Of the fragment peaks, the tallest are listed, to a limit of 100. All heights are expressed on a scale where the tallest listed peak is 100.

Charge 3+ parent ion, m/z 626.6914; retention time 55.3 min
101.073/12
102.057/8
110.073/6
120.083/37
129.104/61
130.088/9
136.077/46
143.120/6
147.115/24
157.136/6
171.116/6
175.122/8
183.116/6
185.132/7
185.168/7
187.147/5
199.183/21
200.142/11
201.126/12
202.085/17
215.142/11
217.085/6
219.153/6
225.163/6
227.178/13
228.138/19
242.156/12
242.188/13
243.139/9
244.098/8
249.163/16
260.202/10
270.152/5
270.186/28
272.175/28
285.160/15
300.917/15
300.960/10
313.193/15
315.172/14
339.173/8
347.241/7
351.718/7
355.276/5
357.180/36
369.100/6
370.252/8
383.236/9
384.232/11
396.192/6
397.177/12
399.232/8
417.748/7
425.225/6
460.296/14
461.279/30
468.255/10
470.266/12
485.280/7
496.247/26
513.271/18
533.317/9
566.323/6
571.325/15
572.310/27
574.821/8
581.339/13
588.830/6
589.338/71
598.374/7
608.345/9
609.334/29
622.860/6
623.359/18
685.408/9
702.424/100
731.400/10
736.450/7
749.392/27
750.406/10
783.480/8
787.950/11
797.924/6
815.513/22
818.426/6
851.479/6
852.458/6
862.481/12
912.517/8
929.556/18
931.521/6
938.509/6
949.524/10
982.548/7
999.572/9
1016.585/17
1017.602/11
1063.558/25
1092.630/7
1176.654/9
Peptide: LKQYSELSNLLQNSLK - very high, 99%
PTMs: none
Calculated monoisotopic mass: 1877.0258 Da
Mass error: +14.1 ppm
Backbone bonds with an ion: 13 of 15
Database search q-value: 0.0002
Protein match: Uncharacterized protein (RAK27_07715, A0AAW9K102)
Residues: 84-99
Organism: Carnobacterium maltaromaticum
Precursor neutral mass: 1877.052 Da
Stretches of unproven order: L1-K2, S5-E6
What each peak is:
101.073  imm Q
102.057  imm E
129.104  y1-H2O
130.088  y1-NH3
136.077  imm Y
147.115  y1
225.163  b2-NH3
242.188  b2
260.202  y2
315.172  internal LSN
347.241  y3
351.718  y6 2+
370.252  b3
461.279  y4
533.317  b4
571.325  y5-H2O
572.310  y5-NH3
588.830  b10 2+
589.338  y5
685.408  y6-NH3
702.424  y6
749.392  b6
815.513  y7
862.481  b7
912.517  y8-NH3
929.556  y8
949.524  b8
999.572  y9-NH3
1016.585  y9
1063.558  b9
1176.654  b10

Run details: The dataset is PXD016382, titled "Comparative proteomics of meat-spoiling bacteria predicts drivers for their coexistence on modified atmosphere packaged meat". Experimental condition: material: bacterial cells; medium: meat simulation medium; time: exponential growth phase. Enzyme: trypsin. Run on Q Exactive HF-X, fragmented with HCD.